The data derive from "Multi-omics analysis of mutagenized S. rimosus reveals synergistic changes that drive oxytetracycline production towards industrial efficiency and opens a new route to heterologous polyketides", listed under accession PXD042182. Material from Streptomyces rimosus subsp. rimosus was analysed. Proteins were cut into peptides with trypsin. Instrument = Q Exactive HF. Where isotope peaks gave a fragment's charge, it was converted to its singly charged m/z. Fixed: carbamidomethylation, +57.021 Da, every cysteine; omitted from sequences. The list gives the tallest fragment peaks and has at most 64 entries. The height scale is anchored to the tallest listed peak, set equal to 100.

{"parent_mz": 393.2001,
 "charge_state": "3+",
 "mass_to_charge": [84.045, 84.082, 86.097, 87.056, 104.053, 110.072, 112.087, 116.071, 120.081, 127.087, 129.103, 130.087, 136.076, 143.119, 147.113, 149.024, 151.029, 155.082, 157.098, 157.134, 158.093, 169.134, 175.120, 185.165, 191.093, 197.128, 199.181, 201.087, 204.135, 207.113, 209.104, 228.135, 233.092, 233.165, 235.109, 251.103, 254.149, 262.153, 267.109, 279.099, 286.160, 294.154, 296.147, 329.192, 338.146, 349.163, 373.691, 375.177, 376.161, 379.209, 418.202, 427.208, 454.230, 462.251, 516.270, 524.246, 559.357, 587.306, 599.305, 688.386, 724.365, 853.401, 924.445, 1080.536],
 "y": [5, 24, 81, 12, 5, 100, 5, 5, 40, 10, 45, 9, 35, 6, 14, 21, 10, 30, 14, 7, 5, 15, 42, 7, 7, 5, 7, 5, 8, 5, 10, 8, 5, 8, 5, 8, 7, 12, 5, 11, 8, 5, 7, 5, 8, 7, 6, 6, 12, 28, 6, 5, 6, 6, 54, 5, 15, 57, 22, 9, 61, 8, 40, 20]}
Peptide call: PGVAEHAHGFR
Confidence: confident
Formula: C52H76N18O14 | Theoretical neutral mass: 1176.5788 Da | Error: -0.3 ppm | Explained intensity: 60% | Bond coverage: 9 of 10 | Protein: NADH dehydrogenase (ndh, A0ABY3YU93) | Location: 126-136 | Stretches of unproven order: G9-F10
Peak identities: 84.05 (imm(E-H2O)), 110.07 (imm(H)), 112.09 (imm(R-NH3)), 120.08 (imm(F)), 127.09 (a2), 129.10 (internal GV-CO), 155.08 (b2), 157.10 (internal GV), 158.09 (y1-NH3), 175.12 (y1), 201.09 (internal AE), 209.10 (internal HA), 228.14 (internal GVA), 254.15 (b3), 267.11 (internal EH), 294.15 (y5^2), 296.15 (b6^2), 338.15 (internal AEH), 379.21 (y3), 418.20 (y7-H2O^2), 427.21 (y7^2), 454.23 (b5), 516.27 (y4), 587.31 (y5), 724.37 (y6), 853.40 (y7), 924.45 (y8), 1080.54 (y10)